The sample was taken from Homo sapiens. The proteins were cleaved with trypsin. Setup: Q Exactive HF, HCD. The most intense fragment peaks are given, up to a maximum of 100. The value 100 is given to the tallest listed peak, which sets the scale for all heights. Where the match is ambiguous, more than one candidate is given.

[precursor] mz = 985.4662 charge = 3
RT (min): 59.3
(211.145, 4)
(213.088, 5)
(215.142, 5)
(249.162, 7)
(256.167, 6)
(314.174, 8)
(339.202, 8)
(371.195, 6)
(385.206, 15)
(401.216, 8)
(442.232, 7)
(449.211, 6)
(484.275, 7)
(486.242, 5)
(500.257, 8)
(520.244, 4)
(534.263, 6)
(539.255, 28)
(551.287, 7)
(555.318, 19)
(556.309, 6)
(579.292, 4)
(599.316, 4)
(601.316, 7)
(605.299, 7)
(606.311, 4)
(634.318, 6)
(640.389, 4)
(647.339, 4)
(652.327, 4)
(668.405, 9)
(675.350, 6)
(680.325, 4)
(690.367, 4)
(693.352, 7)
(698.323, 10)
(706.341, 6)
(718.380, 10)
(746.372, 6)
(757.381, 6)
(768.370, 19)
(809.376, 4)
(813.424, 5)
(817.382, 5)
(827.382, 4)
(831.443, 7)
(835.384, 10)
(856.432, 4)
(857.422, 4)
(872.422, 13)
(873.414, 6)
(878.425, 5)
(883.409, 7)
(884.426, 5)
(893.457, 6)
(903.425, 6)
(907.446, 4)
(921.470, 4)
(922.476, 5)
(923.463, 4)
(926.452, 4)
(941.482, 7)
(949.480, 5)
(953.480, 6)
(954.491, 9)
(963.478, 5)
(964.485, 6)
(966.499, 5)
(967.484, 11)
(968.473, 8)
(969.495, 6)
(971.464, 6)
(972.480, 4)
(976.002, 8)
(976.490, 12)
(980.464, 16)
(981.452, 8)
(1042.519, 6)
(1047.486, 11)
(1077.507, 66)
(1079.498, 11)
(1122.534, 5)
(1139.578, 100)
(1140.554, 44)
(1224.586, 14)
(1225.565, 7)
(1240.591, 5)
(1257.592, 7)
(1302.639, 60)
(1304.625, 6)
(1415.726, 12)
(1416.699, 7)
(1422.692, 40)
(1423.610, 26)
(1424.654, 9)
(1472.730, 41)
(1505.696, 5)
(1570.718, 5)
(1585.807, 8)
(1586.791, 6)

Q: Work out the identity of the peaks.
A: a2 (249.162), PLQ internal (339.202), y3 (401.216), b4 (449.211), PLQM[Oxidation] internal (486.242), b5 (520.244), y9²⁺ (539.255), PDPLQ internal (551.287), y5 (605.299), PDPLQM[Oxidation] internal (698.323), b7 (706.341), y6 (768.370), b8-H2O (817.382), b8 (835.384), y7 (883.409), y8 (980.464), y9 (1077.507), y10 (1224.586), b12 (1257.592), y12 (1422.692)

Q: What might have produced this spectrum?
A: {"YLGDASVEPDPLQM[Oxidation]PTFPPDYGFPER": 0.99}

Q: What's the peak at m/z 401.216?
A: The ion observed at m/z 401.216 is y3. It represents the last 3 residues (PER), charge 1+.